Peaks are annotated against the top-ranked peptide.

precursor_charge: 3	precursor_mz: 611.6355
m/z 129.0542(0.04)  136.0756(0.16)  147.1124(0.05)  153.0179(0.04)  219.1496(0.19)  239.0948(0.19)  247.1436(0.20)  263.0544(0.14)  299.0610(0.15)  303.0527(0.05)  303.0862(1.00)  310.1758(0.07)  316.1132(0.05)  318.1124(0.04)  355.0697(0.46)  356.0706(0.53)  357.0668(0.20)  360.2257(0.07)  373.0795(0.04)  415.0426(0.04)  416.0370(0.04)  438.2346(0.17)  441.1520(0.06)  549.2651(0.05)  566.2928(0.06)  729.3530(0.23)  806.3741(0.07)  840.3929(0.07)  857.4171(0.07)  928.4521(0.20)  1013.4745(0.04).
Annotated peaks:
m/z 147.1124: y1 +K
m/z 310.1758: y2 +Y
m/z 438.2346: y4 +GA
m/z 566.2928: y5 +Q
m/z 729.3530: y6 +Y
m/z 857.4171: y7 +Q
m/z 928.4521: y8 +A
m/z 247.1436: b2 +VF
m/z 360.2257: b3 +L
m/z 806.3741: b7
m/z 549.2651: y5-NH3
m/z 840.3929: y7-NH3
m/z 219.1496: a2
m/z 316.1132: int GEE
m/z 318.1124: int MGE
m/z 136.0756: Imm-Y
Proposed peptide: VFLMGEEVAQYQGAYK
Reliability: confident, 99%
Other possibilities: none close
Modifications: none; Theoretical neutral mass: 1831.8815 Da; Precursor mass error: +1.7 ppm; Bonds covered: 10 of 15; Source protein: Pyruvate dehydrogenase E1 component subunit beta (CCNA_01800, A0A0H3C950); Protein positions: 148-163; Species: Caulobacter vibrioides; Neutral mass: 1831.885 Da; Order not shown by the fragments: V1-F2, M4-E7, G13-A14

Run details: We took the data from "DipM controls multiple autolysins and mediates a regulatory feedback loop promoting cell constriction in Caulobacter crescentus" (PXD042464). Material from Caulobacter vibrioides was analysed. Sample conditions: strain: NA1000 derivative; material: cells; extract: anti-FLAG co-immunoprecipitation after formaldehyde crosslinking. Protease for the digest: trypsin. Fragmentation: HCD; instrument: Q Exactive Plus.